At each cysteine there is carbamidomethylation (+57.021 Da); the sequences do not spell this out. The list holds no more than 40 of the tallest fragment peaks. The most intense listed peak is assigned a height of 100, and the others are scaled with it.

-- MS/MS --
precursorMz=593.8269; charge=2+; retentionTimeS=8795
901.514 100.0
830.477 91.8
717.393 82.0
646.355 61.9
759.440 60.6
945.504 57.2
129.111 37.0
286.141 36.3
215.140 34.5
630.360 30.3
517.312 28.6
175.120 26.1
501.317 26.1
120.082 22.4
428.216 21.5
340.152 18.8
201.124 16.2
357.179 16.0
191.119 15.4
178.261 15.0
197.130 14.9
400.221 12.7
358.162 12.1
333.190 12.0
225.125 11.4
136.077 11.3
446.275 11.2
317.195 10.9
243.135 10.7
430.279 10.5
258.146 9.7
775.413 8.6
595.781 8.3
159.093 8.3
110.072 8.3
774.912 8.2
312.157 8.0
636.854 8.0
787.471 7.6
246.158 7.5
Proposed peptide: DGIAAIEAITGR
Estimated confidence: near certain
Mods: none; Mass error: +3.3 ppm; Share of listed intensity explained: 56%; Cleavages seen: 8 of 11; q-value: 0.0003; Protein match: Pyruvate, phosphate dikinase (ppdK, Q2KBH2); Taxon: Rhizobium etli; Observed mass: 1185.639 Da; Stretches of unproven order: D1-I3, T10-G11
Assigned peaks:
175.120: y1
197.130: int. IT-H2O
215.140: int. IT
225.125: int. IE-H2O
243.135: int. IE
258.146: a3
286.141: b3
333.190: y3
357.179: b4
400.221: a5
428.216: b5
446.275: y4
517.312: y5
646.355: y6
759.440: y7
830.477: y8
901.514: y9

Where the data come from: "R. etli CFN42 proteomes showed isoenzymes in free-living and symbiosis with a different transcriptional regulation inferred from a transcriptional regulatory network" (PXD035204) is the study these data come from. Taxon: Rhizobium etli CFN 42. Experimental condition: strain: CFN42; material: bacteroids from root nodules; setting: symbiosis with Phaseolus vulgaris; time: 18 days post-inoculation. Digestion protease: trypsin. Fragmentation: HCD; instrument: LTQ.